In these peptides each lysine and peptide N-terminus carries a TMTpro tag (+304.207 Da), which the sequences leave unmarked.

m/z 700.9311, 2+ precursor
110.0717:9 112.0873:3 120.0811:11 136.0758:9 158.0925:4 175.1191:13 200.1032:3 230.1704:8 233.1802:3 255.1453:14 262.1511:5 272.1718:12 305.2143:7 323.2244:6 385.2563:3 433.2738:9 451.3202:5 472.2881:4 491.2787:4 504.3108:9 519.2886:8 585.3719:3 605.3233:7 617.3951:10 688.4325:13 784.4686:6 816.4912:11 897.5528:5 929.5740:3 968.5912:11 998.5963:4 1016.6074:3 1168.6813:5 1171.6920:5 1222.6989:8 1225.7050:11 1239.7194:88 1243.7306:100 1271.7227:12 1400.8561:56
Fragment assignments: 175.1191 = y1+ +R, 272.1718 = y2+ +P, 385.2563 = y3+ +L, 472.2881 = y4+ +S, 585.3719 = y5+ +I, 784.4686 = y7+ +AQ, 897.5528 = y8+ +L, 968.5912 = y9+ +A, 433.2738 = b1+ +Q, 504.3108 = b2+ +A, 617.3951 = b3+ +L, 688.4325 = b4+ +A, 816.4912 = b5+ +Q, 929.5740 = b6+ +I, 1016.6074 = b7+ +S, 158.0925 = y1-NH3+, 255.1453 = y2-NH3+, 998.5963 = b7-H2O+, 1400.8561 = precursor+, 112.0873 = imm(R-NH3), 305.2143 = whole tag
Suggested sequence: QALAQISLPR
Conf.: 99%
Error: +0.3 ppm | Matched intensity: 40% | Protein match: Myeloperoxidase (MPO, P05164) | Organism: Homo sapiens | Measured neutral mass: 1399.848 Da | Stretches of unproven order: none

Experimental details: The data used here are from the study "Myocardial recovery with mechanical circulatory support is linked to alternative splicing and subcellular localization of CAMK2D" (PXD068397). This sample is of Homo sapiens origin. Cleavage enzyme: trypsin. Acquired on Q Exactive HF-X. Multiply charged fragments may be listed at their singly charged m/z, since the data were charge-deconvoluted.